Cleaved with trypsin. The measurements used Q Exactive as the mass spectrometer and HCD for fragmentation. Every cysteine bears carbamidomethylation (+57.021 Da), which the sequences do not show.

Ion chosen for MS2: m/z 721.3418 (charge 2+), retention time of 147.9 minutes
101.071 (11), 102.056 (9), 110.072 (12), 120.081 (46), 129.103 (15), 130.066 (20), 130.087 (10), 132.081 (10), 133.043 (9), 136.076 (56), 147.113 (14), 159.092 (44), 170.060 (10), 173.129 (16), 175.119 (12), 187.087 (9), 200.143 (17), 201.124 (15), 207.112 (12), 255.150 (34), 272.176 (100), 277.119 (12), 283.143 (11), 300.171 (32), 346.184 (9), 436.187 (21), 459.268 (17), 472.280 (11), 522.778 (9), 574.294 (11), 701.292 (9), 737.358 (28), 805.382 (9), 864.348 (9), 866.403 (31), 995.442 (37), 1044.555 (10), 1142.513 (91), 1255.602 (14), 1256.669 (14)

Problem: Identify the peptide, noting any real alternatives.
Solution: WLFEEYDINGR (0.99)

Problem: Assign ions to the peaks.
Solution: 272.176: a2, 1142.513: y9, 136.076: Y immonium, 120.081: F immonium, 159.092: W immonium, 995.442: y8, 300.171: b2, 866.403: y7, 737.358: y6, 459.268: y4, 1255.602: y10, 175.119: y1, 277.119: int. FE, 574.294: y5, 346.184: y3, 102.056: E immonium

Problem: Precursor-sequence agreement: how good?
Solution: Computed m/z 721.3410, giving +1.2 ppm error.

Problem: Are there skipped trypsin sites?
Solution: Zero.

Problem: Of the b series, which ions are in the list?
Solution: b2.

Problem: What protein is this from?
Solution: DNA polymerase subunit gamma-1 (POLG, Q92076, Gallus gallus), residues 531 to 541.